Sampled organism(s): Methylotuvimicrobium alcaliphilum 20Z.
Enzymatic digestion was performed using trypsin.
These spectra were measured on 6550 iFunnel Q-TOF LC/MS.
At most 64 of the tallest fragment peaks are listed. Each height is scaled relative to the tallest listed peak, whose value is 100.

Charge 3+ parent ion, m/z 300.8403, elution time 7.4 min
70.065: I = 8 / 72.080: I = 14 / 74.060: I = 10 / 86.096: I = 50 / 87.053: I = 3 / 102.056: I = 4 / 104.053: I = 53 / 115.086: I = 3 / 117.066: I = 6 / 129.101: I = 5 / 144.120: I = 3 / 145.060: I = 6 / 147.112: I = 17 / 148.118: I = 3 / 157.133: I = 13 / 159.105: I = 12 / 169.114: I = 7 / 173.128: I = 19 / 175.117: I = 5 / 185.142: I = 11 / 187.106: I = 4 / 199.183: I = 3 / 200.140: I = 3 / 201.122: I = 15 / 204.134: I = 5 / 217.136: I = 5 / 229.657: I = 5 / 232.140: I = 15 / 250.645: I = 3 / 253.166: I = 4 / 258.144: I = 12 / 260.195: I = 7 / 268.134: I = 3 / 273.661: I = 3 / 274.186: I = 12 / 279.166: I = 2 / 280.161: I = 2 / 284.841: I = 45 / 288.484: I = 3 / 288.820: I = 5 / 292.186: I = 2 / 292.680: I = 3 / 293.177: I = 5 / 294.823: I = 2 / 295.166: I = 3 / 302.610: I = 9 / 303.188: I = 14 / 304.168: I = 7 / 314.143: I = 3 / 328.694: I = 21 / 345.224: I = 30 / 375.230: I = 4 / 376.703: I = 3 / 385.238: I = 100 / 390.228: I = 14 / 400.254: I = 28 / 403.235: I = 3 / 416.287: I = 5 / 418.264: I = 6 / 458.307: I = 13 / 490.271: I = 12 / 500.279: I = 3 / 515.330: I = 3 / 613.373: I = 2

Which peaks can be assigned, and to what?
175.117 is y1 +R; 274.186 is y2 +V; 403.235 is y3 +E; 500.279 is y4 +P; 250.645 is y4^2+; 328.694 is y5^2+ +R; 385.238 is y6^2+ +L; 201.122 is b3^2+ +MLR; 217.136 is a2; 295.166 is parent-17^3+; 70.065 is imm. P; 72.080 is imm. V; 86.096 is imm. L/I; 102.056 is imm. E; 104.053 is imm. M

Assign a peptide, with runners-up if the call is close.
MLRPEVR (confidence 0.99)